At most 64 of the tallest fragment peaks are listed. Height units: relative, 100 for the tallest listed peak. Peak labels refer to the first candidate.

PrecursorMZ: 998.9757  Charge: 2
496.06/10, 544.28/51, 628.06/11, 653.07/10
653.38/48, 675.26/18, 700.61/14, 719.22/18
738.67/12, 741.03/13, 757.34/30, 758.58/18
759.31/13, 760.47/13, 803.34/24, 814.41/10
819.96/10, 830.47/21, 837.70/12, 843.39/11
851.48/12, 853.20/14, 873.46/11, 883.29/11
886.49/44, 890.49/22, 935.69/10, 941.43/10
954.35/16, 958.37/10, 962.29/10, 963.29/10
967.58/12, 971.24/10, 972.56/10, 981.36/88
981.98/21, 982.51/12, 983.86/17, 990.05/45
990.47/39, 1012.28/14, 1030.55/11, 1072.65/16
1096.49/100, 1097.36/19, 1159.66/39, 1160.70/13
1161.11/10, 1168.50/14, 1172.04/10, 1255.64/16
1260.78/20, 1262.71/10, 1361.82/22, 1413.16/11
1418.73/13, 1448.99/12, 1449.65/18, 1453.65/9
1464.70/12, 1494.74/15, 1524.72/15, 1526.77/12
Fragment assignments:
- 544.28: y5
- 700.61: y7
- 757.34: y8
- 886.49: y9
- 1072.65: y11
- 1159.66: y12
- 1260.78: y13
- 1361.82: y14
- 1012.28: b10
- 1453.65: b15
- 1524.72: b16
- 967.58: y10-H2O
- 719.22: b7-H2O
- 990.05: prec-H2O 2+
- 1160.70: y12 13C
Hits:
* QAADYSTTSSVEGGVANAIR | confident, 99%
Modifications: none
Calculated monoisotopic mass: 1995.9498 Da
Bond coverage: 10 of 19
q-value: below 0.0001
Protein: Uncharacterized protein (AB1Y20_000582, A0AB34K695)
Residues: 295-314
Species: Prymnesium parvum
Observed mass: 1995.937 Da

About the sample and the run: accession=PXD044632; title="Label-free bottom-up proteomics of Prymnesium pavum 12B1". The analysed material came from Prymnesium parvum. Conditions of this sample: strain: 12B1; material: lyophilized cell pellet; extract: tryptic peptides (urea/SDS lysate). Digested with trypsin. Fragmentation by CID; spectra measured on Orbitrap Fusion. Fragment tolerance: 0.5 m/z.